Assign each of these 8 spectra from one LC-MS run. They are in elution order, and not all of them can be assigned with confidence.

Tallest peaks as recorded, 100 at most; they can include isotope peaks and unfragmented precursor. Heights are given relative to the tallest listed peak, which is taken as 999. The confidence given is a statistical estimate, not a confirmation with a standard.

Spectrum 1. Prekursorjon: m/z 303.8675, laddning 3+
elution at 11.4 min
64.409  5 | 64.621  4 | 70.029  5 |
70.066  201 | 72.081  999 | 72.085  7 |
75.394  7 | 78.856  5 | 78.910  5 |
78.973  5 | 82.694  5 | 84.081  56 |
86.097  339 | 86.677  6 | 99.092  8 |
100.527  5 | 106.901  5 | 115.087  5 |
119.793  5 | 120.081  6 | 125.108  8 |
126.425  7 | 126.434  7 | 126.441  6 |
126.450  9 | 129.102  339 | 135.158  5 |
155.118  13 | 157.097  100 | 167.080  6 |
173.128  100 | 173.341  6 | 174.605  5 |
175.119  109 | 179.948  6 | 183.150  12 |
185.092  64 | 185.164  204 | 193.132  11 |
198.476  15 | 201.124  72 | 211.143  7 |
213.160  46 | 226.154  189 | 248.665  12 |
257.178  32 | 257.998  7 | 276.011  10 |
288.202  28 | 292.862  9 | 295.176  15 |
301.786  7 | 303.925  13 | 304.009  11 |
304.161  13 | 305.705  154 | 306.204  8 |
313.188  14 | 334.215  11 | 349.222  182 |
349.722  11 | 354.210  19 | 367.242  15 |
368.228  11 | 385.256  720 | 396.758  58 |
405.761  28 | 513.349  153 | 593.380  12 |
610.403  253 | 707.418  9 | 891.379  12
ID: QLAVLLPR
Estimated probability: 0.55
Not ruled out: other - 0.45
Peak annotations: 175.119 (y1) | 385.256 (y3) | 193.132 (y3²⁺) | 313.188 (b3) | 367.242 (y3-H2O) | 368.228 (y3-NH3) | 295.176 (b3-H2O) | 183.150 (internal LP-CO) | 185.164 (internal VL-CO) | 211.143 (internal LP) | 213.160 (internal VL) | 70.066 (imm(P)) | 72.081 (imm(V)) | 86.097 (imm(L/I))

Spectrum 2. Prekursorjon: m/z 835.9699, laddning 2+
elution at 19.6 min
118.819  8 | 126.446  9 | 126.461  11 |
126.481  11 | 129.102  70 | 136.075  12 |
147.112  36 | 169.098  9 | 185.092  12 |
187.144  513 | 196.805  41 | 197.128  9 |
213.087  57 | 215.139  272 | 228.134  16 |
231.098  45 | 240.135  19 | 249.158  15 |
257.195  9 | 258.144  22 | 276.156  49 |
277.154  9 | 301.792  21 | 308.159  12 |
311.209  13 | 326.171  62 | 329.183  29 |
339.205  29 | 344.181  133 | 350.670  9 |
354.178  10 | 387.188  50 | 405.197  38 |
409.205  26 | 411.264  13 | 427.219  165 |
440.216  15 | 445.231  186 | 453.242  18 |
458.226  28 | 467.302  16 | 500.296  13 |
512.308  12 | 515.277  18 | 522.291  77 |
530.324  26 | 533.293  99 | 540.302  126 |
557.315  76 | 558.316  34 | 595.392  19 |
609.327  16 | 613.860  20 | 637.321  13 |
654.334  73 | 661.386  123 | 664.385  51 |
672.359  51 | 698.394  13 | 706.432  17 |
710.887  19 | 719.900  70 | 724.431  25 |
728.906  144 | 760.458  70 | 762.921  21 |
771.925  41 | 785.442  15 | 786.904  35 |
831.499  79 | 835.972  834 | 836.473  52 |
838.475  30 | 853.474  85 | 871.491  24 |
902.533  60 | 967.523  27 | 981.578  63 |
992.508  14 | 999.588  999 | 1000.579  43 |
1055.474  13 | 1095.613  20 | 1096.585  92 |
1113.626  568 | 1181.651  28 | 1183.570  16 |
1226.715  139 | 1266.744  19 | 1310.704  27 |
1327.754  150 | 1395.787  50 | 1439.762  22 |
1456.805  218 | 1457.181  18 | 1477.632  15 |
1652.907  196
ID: TIETLNPAAVKKEEK
Estimated probability: 0.99
Molecular formula: C73H127N19O25
Calculated monoisotopic mass: 1669.9251 Da
Backbone bonds with an ion: 14 of 14
Residues whose order the peaks leave open: none
Peak annotations: 147.112 (y1) | 276.156 (y2) | 405.197 (y3) | 533.293 (y4) | 661.386 (y5) | 760.458 (y6) | 831.499 (y7) | 902.533 (y8) | 999.588 (y9) | 500.296 (y9²⁺) | 1113.626 (y10) | 557.315 (y10²⁺) | 1226.715 (y11) | 613.860 (y11²⁺) | 1327.754 (y12) | 664.385 (y12²⁺) | 1456.805 (y13) | 728.906 (y13²⁺) | 785.442 (y14²⁺) | 215.139 (b2) | 344.181 (b3) | 445.231 (b4) | 672.359 (b6) | 1266.744 (b12) | 1395.787 (b13) | 698.394 (b13²⁺) | 762.921 (b14²⁺) | 129.102 (y1-H2O) | 258.144 (y2-H2O) | 387.188 (y3-H2O) | 515.277 (y4-H2O) | 981.578 (y9-H2O) | 1095.613 (y10-H2O) | 1439.762 (y13-NH3) | 719.900 (y13-H2O²⁺) | 197.128 (b2-H2O) | 326.171 (b3-H2O) | 427.219 (b4-H2O) | 540.302 (b5-H2O) | 187.144 (a2) | 835.972 (p²⁺) | 169.098 (internal PA) | 213.087 (internal ET-H2O) | 228.134 (internal LN) | 231.098 (internal ET) | 240.135 (internal PAA) | 329.183 (internal TLN) | 339.205 (internal PAAV) | 354.178 (internal NPAA) | 458.226 (internal ETLN) | 467.302 (internal PAAVK) | 595.392 (internal PAAVKK) | 836.473 (p²⁺ 13C)

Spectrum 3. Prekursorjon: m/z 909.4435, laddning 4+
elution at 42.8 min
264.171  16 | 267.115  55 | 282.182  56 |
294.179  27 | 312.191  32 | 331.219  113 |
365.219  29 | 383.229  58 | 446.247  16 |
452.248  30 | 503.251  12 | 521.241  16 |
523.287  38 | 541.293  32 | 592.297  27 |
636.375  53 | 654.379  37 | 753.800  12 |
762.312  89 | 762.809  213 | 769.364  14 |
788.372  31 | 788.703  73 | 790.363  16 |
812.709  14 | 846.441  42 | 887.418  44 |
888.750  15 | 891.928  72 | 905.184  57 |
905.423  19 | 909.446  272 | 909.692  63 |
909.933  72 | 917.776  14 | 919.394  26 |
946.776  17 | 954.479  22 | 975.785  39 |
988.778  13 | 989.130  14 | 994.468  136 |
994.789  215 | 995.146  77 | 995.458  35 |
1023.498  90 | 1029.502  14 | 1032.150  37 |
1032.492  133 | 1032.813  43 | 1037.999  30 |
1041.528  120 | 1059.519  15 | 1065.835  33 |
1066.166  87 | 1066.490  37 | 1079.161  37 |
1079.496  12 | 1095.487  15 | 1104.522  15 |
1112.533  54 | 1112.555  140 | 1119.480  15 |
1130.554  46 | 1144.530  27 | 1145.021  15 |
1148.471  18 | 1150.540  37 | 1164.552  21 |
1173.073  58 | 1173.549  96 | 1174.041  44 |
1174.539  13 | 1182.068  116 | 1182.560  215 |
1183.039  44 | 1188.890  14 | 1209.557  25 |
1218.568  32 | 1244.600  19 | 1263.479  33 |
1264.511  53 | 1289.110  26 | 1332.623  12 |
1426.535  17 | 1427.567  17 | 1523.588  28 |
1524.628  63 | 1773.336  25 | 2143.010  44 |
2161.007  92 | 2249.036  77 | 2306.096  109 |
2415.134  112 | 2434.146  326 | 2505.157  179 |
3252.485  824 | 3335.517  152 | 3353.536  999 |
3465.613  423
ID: APLTGTIGSSSSAAAGGSSSSNTQSAWTNRIPGEDRR
Estimated probability: 0.90
Molecular formula: C147H240N50O58
Calculated monoisotopic mass: 3633.7368 Da
Backbone bonds with an ion: 14 of 36
Residues whose order the peaks leave open: A1-L3, G8-S12, S20-E34
Peak annotations: 331.219 (y2) | 446.247 (y3) | 1037.999 (y18²⁺) | 2249.036 (y20) | 2306.096 (y21) | 769.364 (y21³⁺) | 1182.068 (y22²⁺) | 788.372 (y22³⁺) | 2434.146 (y23) | 2505.157 (y24) | 994.468 (y30³⁺) | 1032.150 (y31³⁺) | 1065.835 (y32³⁺) | 3252.485 (y33) | 3353.536 (y34) | 282.182 (b3) | 383.229 (b4) | 541.293 (b6) | 654.379 (b7) | 1059.519 (b12) | 1130.554 (b13) | 1029.502 (y18-NH3²⁺) | 1144.530 (y21-H2O²⁺) | 1173.073 (y22-H2O²⁺) | 1173.549 (y22-NH3²⁺) | 1244.600 (y24-NH3²⁺) | 3335.517 (y34-H2O) | 1773.336 (y36-H2O²⁺) | 264.171 (b3-H2O) | 365.219 (b4-H2O) | 523.287 (b6-H2O) | 636.375 (b7-H2O) | 954.479 (b11-H2O) | 1041.528 (b12-H2O) | 1112.555 (b13-H2O) | 905.184 (p-NH3⁴⁺) | 294.179 (internal PLT-H2O) | 312.191 (internal PLT) | 788.703 (y22³⁺ 13C) | 1066.166 (y32³⁺ 13C) | 1174.041 (y22-NH3²⁺ 13C) | 1174.539 (y22-NH3²⁺ 13C2) | 1182.560 (y22²⁺ 13C)

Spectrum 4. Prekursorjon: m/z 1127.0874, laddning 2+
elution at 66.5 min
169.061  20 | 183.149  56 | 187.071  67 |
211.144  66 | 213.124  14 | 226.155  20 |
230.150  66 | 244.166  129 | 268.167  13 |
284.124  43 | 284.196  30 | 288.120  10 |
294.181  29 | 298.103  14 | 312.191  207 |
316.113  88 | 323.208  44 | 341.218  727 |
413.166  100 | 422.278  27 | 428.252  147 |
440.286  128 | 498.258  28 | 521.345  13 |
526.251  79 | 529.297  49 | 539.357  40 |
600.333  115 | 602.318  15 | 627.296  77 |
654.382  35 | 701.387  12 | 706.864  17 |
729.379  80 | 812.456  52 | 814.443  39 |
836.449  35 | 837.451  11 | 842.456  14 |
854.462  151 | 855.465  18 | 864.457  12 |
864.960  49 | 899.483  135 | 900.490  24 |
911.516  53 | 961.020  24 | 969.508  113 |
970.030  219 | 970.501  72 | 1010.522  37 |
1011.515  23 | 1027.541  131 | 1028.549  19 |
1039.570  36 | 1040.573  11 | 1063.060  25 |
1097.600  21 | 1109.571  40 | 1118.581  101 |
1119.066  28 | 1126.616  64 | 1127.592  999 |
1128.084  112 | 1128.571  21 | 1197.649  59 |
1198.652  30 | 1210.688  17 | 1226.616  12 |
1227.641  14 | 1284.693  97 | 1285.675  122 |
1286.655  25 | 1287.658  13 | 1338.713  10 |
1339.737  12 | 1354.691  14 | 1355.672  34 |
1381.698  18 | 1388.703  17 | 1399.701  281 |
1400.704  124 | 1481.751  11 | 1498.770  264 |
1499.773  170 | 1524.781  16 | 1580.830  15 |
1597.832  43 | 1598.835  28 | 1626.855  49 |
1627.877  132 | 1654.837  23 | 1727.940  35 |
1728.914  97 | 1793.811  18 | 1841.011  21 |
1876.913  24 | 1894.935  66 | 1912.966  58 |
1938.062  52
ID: (ac)-SGEPLTKVDSAVQGLEATSPPK
Estimated probability: 0.99
Molecular formula: C97H161N25O36
Calculated monoisotopic mass: 2252.1536 Da
Backbone bonds with an ion: 18 of 21
Residues whose order the peaks leave open: S1-G2, A11-V12, P21-K22
Peak annotations: 244.166 (y2) | 341.218 (y3) | 428.252 (y4) | 529.297 (y5) | 600.333 (y6) | 729.379 (y7) | 842.456 (y8) | 899.483 (y9) | 1027.541 (y10) | 1197.649 (y12) | 1284.693 (y13) | 1399.701 (y14) | 1498.770 (y15) | 1626.855 (y16) | 1727.940 (y17) | 864.457 (y17²⁺) | 1841.011 (y18) | 1938.062 (y19) | 187.071 (b2) | 316.113 (b3) | 413.166 (b4) | 526.251 (b5) | 627.296 (b6) | 854.462 (b8) | 969.508 (b9) | 1226.616 (b12) | 1354.691 (b13) | 1524.781 (b15) | 1912.966 (b19) | 226.155 (y2-H2O) | 323.208 (y3-H2O) | 1010.522 (y10-NH3) | 1109.571 (y11-NH3) | 1381.698 (y14-H2O) | 1481.751 (y15-NH3) | 961.020 (y19-NH3²⁺) | 169.061 (b2-H2O) | 298.103 (b3-H2O) | 836.449 (b8-H2O) | 1894.935 (b19-H2O) | 288.120 (a3) | 498.258 (a5) | 1118.581 (p-NH3²⁺) | 183.149 (internal PL-CO) | 211.144 (internal PL) | 230.150 (internal TK) | 284.124 (internal GEP) | 294.181 (internal PLT-H2O) | 312.191 (internal PLT) | 440.286 (internal PLTK) | 539.357 (internal PLTKV) | 654.382 (internal PLTKVD) | 837.451 (b8-H2O 13C) | 855.465 (b8 13C) | 900.490 (y9 13C) | 1028.549 (y10 13C) | 1198.652 (y12 13C) | 1400.704 (y14 13C) | 1499.773 (y15 13C)

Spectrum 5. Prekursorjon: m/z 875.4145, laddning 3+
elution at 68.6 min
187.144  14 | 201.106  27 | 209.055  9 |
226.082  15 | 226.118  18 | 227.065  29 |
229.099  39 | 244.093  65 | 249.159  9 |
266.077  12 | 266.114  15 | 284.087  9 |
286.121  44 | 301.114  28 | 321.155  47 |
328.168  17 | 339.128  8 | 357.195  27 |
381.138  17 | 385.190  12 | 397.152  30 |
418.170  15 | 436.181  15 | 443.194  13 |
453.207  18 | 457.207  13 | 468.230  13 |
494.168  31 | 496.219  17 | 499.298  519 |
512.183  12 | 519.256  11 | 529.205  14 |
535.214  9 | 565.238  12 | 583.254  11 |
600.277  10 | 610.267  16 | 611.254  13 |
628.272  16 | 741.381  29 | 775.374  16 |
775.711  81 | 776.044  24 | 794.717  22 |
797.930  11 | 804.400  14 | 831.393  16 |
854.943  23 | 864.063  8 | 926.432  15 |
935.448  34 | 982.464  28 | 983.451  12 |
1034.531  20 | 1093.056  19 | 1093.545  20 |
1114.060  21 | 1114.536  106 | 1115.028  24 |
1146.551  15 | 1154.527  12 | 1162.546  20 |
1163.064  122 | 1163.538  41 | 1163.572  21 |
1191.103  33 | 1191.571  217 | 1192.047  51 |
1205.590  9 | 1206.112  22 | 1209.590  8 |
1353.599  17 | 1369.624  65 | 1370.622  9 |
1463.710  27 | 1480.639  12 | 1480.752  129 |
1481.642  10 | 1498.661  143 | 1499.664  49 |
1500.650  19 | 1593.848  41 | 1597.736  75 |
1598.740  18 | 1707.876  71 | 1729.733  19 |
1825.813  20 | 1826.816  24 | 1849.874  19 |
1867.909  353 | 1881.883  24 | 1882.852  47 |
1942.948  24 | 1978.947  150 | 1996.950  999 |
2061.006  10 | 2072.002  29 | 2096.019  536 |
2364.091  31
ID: DQGPMVEC(cam)NIGFIETYRDPAGVR
Estimated probability: 0.90
Molecular formula: C112H174N32O37S2
Calculated monoisotopic mass: 2623.2159 Da
Backbone bonds with an ion: 10 of 22
Residues whose order the peaks leave open: D1-Q2, P4-M5, G11-E14, T15-D18, P19-R23
Peak annotations: 499.298 (y5) | 1034.531 (y9) | 1480.752 (y13) | 1593.848 (y14) | 1707.876 (y15) | 1867.909 (y16) | 1996.950 (y17) | 2096.019 (y18) | 775.374 (y20³⁺) | 244.093 (b2) | 301.114 (b3) | 529.205 (b5) | 628.272 (b6) | 1146.551 (y10-NH3) | 1978.947 (y17-H2O) | 2364.091 (y21-NH3) | 226.082 (b2-H2O) | 227.065 (b2-NH3) | 284.087 (b3-NH3) | 381.138 (b4-NH3) | 512.183 (b5-NH3) | 610.267 (b6-H2O) | 611.254 (b6-NH3) | 600.277 (a6) | 201.106 (internal PM-CO) | 226.118 (internal PAG) | 229.099 (internal PM) | 286.121 (internal GPM) | 328.168 (internal PMV) | 385.190 (internal GPMV) | 457.207 (internal PMVE)

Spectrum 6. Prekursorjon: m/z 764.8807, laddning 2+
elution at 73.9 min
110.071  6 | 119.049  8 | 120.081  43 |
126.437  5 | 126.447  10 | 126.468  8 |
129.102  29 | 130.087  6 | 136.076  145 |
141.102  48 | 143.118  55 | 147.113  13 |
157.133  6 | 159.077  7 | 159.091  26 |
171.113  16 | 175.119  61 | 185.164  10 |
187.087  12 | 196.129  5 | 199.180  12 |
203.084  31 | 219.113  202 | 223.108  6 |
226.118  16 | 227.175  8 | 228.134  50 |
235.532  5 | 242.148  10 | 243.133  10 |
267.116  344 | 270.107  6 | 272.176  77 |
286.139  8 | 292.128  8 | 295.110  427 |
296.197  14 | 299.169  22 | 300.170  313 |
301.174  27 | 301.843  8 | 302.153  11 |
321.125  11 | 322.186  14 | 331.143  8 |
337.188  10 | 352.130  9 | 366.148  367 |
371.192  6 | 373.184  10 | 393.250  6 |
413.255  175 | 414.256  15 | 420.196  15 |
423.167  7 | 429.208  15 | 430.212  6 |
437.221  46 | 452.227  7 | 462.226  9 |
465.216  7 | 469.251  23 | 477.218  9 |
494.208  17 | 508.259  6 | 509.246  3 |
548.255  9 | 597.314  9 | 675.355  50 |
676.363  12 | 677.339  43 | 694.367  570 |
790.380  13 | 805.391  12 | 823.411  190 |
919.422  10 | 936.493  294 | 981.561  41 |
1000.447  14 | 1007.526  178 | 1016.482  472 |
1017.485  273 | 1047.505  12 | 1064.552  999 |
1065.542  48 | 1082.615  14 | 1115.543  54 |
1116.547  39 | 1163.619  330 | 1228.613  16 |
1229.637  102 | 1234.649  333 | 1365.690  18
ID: YMAVGALEPQFFR
Estimated probability: 0.90
Molecular formula: C72H105N17O18S
Calculated monoisotopic mass: 1527.7544 Da
Backbone bonds with an ion: 12 of 12
Residues whose order the peaks leave open: none
Peak annotations: 175.119 (y1) | 322.186 (y2) | 469.251 (y3) | 597.314 (y4) | 694.367 (y5) | 823.411 (y6) | 936.493 (y7) | 1007.526 (y8) | 1064.552 (y9) | 1163.619 (y10) | 1234.649 (y11) | 1365.690 (y12) | 295.110 (b2) | 366.148 (b3) | 465.216 (b4) | 452.227 (y3-NH3) | 677.339 (y5-NH3) | 805.391 (y6-H2O) | 267.116 (a2) | 437.221 (a4) | 143.118 (internal AV-CO) | 171.113 (internal AV) | 203.084 (internal MA) | 226.118 (internal PQ) | 228.134 (internal AVG) | 242.148 (internal GAL) | 243.133 (internal LE) | 299.169 (internal AVGA) | 302.153 (internal MAV) | 371.192 (internal GALE) | 373.184 (internal PQF) | 120.081 (imm(F)) | 136.076 (imm(Y))

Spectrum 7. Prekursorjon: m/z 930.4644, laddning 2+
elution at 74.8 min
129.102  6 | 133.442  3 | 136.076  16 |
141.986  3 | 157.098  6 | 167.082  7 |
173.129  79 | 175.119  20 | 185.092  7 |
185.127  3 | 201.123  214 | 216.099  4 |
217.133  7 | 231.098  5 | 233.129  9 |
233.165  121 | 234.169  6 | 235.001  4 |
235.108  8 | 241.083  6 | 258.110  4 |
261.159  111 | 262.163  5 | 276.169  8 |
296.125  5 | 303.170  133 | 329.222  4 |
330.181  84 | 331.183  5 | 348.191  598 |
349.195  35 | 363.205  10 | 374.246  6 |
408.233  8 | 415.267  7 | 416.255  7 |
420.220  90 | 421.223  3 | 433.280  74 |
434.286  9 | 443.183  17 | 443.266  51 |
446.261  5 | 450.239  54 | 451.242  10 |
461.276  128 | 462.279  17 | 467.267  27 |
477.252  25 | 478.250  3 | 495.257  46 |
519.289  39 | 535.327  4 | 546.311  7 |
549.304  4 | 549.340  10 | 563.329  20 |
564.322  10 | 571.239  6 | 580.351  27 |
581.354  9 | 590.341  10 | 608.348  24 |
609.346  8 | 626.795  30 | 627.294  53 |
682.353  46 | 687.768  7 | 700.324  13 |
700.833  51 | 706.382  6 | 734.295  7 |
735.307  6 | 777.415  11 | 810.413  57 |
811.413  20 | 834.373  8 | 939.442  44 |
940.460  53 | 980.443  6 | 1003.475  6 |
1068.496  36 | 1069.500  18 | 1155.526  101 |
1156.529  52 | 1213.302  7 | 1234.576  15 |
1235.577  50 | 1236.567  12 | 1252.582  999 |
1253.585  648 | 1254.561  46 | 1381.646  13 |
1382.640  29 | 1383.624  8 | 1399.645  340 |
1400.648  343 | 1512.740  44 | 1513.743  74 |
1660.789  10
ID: SLFIFPSEEQYVGSTR
Estimated probability: 0.99
Molecular formula: C85H126N20O27
Calculated monoisotopic mass: 1858.9101 Da
Backbone bonds with an ion: 12 of 15
Residues whose order the peaks leave open: S1-L2, G13-S14
Peak annotations: 175.119 (y1) | 276.169 (y2) | 420.220 (y4) | 519.289 (y5) | 682.353 (y6) | 810.413 (y7) | 1068.496 (y9) | 1155.526 (y10) | 1252.582 (y11) | 626.795 (y11²⁺) | 1399.645 (y12) | 700.324 (y12²⁺) | 1512.740 (y13) | 201.123 (b2) | 348.191 (b3) | 461.276 (b4) | 608.348 (b5) | 1234.576 (y11-H2O) | 1381.646 (y12-H2O) | 330.181 (b3-H2O) | 443.266 (b4-H2O) | 590.341 (b5-H2O) | 173.129 (a2) | 433.280 (a4) | 580.351 (a5) | 129.102 (internal VG-CO) | 157.098 (internal VG) | 167.082 (internal PS-H2O) | 185.092 (internal PS) | 233.165 (internal LF-CO) | 258.110 (internal EQ) | 261.159 (internal LF) | 374.246 (internal LFI) | 571.239 (internal PSEEQ) | 734.295 (internal PSEEQY) | 136.076 (imm(Y)) | 234.169 (internal LF-CO 13C) | 262.163 (internal LF 13C) | 331.183 (b3-H2O 13C) | 349.195 (b3 13C) | 421.223 (y4 13C) | 434.286 (a4 13C) | 462.279 (b4 13C) | 581.354 (a5 13C) | 609.346 (b5 13C) | 811.413 (y7 13C) | 1069.500 (y9 13C) | 1156.529 (y10 13C) | 1253.585 (y11 13C) | 1400.648 (y12 13C) | 1513.743 (y13 13C)

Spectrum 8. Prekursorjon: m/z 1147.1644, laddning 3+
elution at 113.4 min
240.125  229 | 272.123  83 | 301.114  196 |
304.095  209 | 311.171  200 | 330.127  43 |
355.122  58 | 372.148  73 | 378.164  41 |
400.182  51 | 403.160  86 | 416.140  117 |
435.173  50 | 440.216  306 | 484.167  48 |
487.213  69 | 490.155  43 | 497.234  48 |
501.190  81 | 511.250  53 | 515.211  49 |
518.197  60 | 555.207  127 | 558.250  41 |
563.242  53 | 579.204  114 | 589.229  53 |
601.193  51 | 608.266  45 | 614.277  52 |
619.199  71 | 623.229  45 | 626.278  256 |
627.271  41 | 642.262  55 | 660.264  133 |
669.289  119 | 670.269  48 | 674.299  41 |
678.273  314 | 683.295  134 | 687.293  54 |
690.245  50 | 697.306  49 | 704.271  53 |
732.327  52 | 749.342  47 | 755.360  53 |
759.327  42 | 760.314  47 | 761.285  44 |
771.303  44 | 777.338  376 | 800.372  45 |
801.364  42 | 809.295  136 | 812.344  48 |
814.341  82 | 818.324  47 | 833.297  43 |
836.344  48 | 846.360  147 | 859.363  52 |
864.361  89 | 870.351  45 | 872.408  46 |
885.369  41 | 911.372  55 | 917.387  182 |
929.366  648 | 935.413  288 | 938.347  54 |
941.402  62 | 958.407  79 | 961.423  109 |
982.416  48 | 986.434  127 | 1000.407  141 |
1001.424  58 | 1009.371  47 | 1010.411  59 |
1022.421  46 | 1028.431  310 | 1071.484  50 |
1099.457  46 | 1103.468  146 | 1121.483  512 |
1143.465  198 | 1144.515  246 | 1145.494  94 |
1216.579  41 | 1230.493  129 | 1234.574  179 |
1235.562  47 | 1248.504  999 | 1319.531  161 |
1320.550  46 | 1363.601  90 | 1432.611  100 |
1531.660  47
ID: VYDGQDVSAWIESVADNAEAAPAAAEGEGMDVDS
Estimated probability: 0.90
Molecular formula: C144H215N37O59S
Calculated monoisotopic mass: 3438.4682 Da
Backbone bonds with an ion: 16 of 33
Residues whose order the peaks leave open: V1-D3, G4-Q5, S13-A20, P22-A24, G27-E28, G29-M30, D31-S34
Peak annotations: 435.173 (y4) | 623.229 (y6) | 809.295 (y8) | 938.347 (y9) | 1009.371 (y10) | 1248.504 (y13) | 1319.531 (y14) | 378.164 (b3) | 563.242 (b5) | 678.273 (b6) | 777.338 (b7) | 864.361 (b8) | 935.413 (b9) | 1121.483 (b10) | 1234.574 (b11) | 1363.601 (b12) | 1230.493 (y13-H2O) | 660.264 (b6-H2O) | 759.327 (b7-H2O) | 760.314 (b7-NH3) | 846.360 (b8-H2O) | 917.387 (b9-H2O) | 1103.468 (b10-H2O) | 1216.579 (b11-H2O) | 1432.611 (b13-H2O) | 749.342 (a7) | 272.123 (internal AEA) | 301.114 (internal DGQ) | 304.095 (internal GMD) | 311.171 (internal AAPA) | 330.127 (internal DVD) | 372.148 (internal ADNA) | 400.182 (internal GQDV) | 403.160 (internal GMDV) | 416.140 (internal DGQD) | 497.234 (internal PAAAEG)

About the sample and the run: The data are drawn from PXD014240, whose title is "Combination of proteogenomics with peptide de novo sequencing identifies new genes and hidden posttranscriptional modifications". Origin (species): Sordaria macrospora. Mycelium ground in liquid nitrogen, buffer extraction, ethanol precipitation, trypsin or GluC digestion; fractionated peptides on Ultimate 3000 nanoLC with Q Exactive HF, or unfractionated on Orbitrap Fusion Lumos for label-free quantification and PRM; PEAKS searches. The sample: strain: R19027 (wild type); genotype: wild type; genome: PRJNA391581; material: mycelium; time: 7 days; medium: BMM liquid medium; method: trypsin digestion, pH 8. The proteins underwent trypsin digestion.